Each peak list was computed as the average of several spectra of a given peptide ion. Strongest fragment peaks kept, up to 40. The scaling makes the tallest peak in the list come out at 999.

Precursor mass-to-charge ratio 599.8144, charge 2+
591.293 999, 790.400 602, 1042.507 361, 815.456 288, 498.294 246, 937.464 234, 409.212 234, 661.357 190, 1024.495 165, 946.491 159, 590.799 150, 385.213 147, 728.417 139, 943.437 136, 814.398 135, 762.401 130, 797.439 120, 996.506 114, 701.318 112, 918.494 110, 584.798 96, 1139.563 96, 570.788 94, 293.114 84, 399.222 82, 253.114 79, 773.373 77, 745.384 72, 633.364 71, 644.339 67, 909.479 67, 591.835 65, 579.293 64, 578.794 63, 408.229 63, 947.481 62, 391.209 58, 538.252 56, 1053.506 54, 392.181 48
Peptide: RVEIYEFSR
ID confidence: 0.99
Modifications: none; Formula: C54H83N15O16; Share of listed intensity explained: 72%; Bonds covered: 8 of 8; Order not fixed by the main ion series: none
Ion assignments: 293.11: int. YE, 385.21: b_3, 391.21: y_3-H2O, 409.21: y_3, 498.29: b_4, 538.25: y_4, 590.80: p-H2O++, 591.29: p-NH3++, 633.36: a_5, 644.34: b_5-NH3, 661.36: b_5, 701.32: y_5, 762.40: a_6, 773.37: b_6-NH3, 790.40: b_6, 814.40: y_6, 909.48: a_7, 937.46: b_7, 943.44: y_7, 996.51: a_8, 1024.50: b_8, 1042.51: y_8

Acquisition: Sample: Zea mays. The data were collected using CID fragmentation.